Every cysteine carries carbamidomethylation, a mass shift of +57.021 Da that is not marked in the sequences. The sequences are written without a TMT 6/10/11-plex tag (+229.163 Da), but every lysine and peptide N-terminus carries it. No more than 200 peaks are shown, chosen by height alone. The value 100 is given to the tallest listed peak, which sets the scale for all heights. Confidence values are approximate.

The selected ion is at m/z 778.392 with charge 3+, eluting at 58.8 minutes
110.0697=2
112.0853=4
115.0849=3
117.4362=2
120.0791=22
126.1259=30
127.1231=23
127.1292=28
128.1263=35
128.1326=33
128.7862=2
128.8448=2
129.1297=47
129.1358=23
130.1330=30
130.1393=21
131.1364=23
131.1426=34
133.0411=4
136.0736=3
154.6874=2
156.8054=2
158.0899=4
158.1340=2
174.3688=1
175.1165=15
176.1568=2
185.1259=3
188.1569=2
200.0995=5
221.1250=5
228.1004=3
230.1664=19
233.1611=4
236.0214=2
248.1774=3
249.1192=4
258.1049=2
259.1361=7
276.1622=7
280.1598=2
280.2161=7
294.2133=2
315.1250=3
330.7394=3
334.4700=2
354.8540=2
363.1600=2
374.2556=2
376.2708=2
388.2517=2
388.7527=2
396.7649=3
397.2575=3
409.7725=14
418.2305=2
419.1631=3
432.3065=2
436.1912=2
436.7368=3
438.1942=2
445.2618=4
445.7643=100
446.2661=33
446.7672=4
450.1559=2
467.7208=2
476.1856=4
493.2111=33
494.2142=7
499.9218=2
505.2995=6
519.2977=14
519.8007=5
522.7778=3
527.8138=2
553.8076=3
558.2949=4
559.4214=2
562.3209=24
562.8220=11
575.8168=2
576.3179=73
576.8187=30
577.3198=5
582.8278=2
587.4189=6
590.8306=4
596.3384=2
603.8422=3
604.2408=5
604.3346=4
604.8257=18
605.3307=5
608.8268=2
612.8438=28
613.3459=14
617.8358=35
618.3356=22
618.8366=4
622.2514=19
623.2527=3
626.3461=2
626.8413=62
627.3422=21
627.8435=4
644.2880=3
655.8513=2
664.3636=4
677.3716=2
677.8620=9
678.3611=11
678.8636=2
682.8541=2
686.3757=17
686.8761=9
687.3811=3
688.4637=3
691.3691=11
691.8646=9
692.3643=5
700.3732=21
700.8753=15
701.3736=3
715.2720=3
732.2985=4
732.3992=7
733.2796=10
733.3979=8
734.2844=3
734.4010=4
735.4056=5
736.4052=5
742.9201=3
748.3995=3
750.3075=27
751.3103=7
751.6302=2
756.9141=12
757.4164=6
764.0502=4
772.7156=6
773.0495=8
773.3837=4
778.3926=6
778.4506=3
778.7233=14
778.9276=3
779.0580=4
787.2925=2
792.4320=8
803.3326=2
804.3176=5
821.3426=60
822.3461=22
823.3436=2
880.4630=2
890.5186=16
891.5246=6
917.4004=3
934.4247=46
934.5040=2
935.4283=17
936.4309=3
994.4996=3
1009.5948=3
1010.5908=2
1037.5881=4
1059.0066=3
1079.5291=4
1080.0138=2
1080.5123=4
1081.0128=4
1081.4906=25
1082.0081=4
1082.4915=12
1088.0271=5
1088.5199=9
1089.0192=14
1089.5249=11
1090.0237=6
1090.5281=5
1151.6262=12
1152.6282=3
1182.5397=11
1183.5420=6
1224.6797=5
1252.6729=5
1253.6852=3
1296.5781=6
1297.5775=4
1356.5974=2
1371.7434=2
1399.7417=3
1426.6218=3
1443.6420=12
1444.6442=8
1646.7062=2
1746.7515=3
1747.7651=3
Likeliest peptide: KTSDFNTFLAQEGCTR (confident)
Mods: only the fixed ones
Bond coverage: 15 of 15
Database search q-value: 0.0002
Source protein: Cysteine and histidine-rich domain-containing protein 1 (Chordc1, Q9D1P4)
Residues: 198-213
Organism: Mus musculus
Matched peaks:
  112.0853 imm. R-NH3
  120.0791 imm. F
  126.1259 reporter
  127.1231 reporter
  127.1292 reporter
  128.1263 reporter
  128.1326 reporter
  129.1297 reporter
  129.1358 reporter
  130.1330 reporter
  130.1393 reporter
  131.1364 reporter
  131.1426 reporter
  133.0411 imm. C(cam)
  158.0899 y1-NH3
  175.1165 y1
  185.1259 internal-LA
  200.0995 internal-AQ
  221.1250 internal-TF-CO
  230.1664 intact tag
  249.1192 internal-TF
  258.1049 internal-QE
  259.1361 y2-NH3
  276.1622 y2
  294.2133 b1^2
  315.1250 internal-QEG
  363.1600 internal-FNT
  388.2517 b3^2
  388.7527 b3^2 13C
  419.1631 y3-NH3
  436.1912 y3
  445.7643 b4^2
  446.2661 b4^2 13C
  446.7672 b4^2 13C2
  467.7208 y8^2
  476.1856 y4-NH3
  493.2111 y4
  494.2142 y4 13C
  519.2977 b5^2
  519.8007 b5^2 13C
  559.4214 a1
  576.3179 b6^2
  576.8187 b6^2 13C
  577.3198 b6^2 13C2
  587.4189 b1
  604.2408 y5-H2O
  617.8358 b7-H2O^2
  618.3356 b7-H2O^2 13C
  618.8366 b7-H2O^2 13C2
  622.2514 y5
  623.2527 y5 13C
  626.8413 b7^2
  627.3422 b7^2 13C
  627.8435 b7^2 13C2
  688.4637 b2
  691.3691 b8-H2O^2
  691.8646 b8-H2O^2 13C
  692.3643 b8-H2O^2 13C2
  700.3732 b8^2
  700.8753 b8^2 13C
  701.3736 b8^2 13C2
  732.2985 y6-H2O
  733.2796 y6-NH3
  734.2844 y6-NH3 13C
  748.3995 b9-NH3^2
  750.3075 y6
  751.3103 y6 13C
  756.9141 b9^2
  757.4164 b9^2 13C
  772.7156 prec-NH3^3
  773.0495 prec-NH3^3 13C
  773.3837 prec-NH3^3 13C2
  778.3926 prec^3
  778.7233 prec^3 13C
  779.0580 prec^3 13C2
  792.4320 b10^2
  803.3326 y7-H2O
  804.3176 y7-NH3
  821.3426 y7
  822.3461 y7 13C
  823.3436 y7 13C2
  890.5186 b4
  891.5246 b4 13C
  917.4004 y8-NH3
  934.4247 y8
  935.4283 y8 13C
  936.4309 y8 13C2
  1009.5948 a5
  1010.5908 a5 13C
  1037.5881 b5
  1081.4906 y9
  1082.4915 y9 13C
  1151.6262 b6
  1152.6282 b6 13C
  1182.5397 y10
  1183.5420 y10 13C
  1224.6797 a7
  1252.6729 b7
  1253.6852 b7 13C
  1296.5781 y11
  1297.5775 y11 13C
  1371.7434 a8
  1399.7417 b8
  1426.6218 y12-NH3
  1443.6420 y12
  1444.6442 y12 13C
  1746.7515 y15
  1747.7651 y15 13C

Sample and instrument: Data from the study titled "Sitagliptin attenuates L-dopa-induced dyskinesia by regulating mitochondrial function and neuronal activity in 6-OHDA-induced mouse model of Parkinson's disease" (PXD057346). The sample is from Mus musculus. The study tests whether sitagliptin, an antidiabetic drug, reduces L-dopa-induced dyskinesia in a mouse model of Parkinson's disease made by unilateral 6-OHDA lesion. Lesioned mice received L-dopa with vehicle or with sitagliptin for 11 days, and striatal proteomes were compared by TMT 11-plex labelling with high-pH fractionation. The sample: run type: fraction series; material: striatum; mixed conditions: vehicle + L-dopa and sitagliptin + L-dopa; fraction: fraction 09. Digestion of the proteins employed trypsin. Fragmentation: HCD; instrument: Orbitrap Exploris 240.